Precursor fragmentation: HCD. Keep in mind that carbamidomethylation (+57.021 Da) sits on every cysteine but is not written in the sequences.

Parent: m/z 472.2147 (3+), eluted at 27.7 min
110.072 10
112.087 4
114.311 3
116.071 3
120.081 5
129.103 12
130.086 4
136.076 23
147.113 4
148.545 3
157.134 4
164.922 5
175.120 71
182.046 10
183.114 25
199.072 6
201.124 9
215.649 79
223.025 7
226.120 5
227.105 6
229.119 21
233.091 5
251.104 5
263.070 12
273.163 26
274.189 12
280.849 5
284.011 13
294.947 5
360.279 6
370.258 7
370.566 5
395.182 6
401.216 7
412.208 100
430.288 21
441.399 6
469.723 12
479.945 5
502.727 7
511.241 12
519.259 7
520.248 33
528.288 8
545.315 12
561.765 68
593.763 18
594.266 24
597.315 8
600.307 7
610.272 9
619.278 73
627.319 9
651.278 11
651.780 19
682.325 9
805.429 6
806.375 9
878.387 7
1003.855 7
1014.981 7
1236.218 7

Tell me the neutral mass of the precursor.
1413.622 Da, found by subtracting 1.00728 from the m/z and multiplying the difference by 3.

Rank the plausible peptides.
IDM(+15.99)TDYDDVRR (prob. 0.99)

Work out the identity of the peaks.
immonium R-NH3 112.087 | immonium Y 136.076 | y1 175.120 | a2 201.124 | y3++ 215.649 | b2 229.119 | internal DM(+15.99) 263.070 | y4++ 273.163 | y6++ 412.208 | y3 430.288 | y7++ 469.723 | y8-H2O++ 511.241 | y8++ 520.248 | y4-NH3 528.288 | y4 545.315 | y9-CH4SO++ 561.765 | y9++ 593.763 | y9++ isotope 594.266 | y10-CH4SO++ 619.278 | y10++ 651.278 | y6-NH3 806.375

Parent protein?
DNA primase small subunit (PRIM1, P49642), residues 110 to 120.

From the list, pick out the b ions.
b2.